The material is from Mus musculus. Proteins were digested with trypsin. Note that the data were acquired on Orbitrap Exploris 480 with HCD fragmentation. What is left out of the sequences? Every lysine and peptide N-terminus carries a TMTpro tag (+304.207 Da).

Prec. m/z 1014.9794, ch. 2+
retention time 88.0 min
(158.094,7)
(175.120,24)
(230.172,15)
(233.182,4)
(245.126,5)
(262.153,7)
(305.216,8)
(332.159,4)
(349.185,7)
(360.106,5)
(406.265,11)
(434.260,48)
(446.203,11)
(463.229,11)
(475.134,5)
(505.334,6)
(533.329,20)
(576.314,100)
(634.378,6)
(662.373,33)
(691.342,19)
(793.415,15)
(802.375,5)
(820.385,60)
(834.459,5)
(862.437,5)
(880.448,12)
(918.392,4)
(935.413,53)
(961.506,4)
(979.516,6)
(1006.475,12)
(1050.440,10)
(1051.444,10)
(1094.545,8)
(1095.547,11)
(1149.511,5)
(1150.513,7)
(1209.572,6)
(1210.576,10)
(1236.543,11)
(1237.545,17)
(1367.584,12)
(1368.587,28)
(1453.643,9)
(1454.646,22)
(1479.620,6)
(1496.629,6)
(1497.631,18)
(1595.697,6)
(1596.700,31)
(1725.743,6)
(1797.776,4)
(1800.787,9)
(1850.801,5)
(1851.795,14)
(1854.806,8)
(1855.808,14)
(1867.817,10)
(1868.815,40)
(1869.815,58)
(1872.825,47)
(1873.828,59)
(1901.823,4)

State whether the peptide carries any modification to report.
No, nothing to report.

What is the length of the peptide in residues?
Peptide length = 15 residues.

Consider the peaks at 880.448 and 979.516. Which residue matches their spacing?
Gap of 99.068 observed, consistent with residue mass 99.068 for valine (V).

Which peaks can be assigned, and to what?
y1 +R: 175.12
y2 +S: 262.15
y3 +S: 349.19
y4 +N: 463.23
y5 +I: 576.31
y6 +D: 691.34
y7 +E: 820.39
y8 +D: 935.41
y9 +D: 1050.44
y10 +V: 1149.51
y11 +S: 1236.54
y12 +M: 1367.58
y13 +E: 1496.63
y14 +V: 1595.70
b1 +E: 434.26
b2 +V: 533.33
b3 +E: 662.37
b4 +M: 793.42
b5 +S: 880.45
b6 +V: 979.52
b7 +D: 1094.55
b8 +D: 1209.57
b10 +ED: 1453.64
y1-NH3: 158.09
y2-NH3: 245.13
y3-NH3: 332.16
y4-NH3: 446.20
y7-H2O: 802.38
y8-NH3: 918.39
b5-H2O: 862.44
b6-H2O: 961.51
a1: 406.27
a2: 505.33
a3: 634.38
precursor-NH3 2+: 1006.48
internal DDE: 360.11
internal DDED: 475.13
whole tag: 305.22
y9 isotope: 1051.44
b7 isotope: 1095.55
y10 isotope: 1150.51

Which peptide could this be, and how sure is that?
EVEMSVDDEDINSSR (prob. 99%)